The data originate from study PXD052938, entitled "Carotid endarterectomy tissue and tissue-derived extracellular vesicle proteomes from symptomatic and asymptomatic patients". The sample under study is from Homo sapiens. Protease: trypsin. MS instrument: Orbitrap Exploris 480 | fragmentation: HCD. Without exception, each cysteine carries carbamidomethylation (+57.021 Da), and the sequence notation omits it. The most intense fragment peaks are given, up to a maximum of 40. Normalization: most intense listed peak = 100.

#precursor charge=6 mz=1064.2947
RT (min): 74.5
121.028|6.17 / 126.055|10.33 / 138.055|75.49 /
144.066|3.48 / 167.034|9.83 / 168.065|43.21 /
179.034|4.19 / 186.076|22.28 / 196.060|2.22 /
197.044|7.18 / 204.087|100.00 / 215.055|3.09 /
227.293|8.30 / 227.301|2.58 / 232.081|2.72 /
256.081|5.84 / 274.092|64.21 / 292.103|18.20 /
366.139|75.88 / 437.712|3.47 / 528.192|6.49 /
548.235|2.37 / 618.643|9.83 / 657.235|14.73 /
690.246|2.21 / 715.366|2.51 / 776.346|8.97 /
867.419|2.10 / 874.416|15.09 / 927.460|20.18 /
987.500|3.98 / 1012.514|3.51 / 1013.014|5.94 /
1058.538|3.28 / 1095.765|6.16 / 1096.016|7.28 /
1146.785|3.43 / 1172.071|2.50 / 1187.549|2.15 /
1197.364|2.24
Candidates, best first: no confident match
Observed mass: 6379.725 Da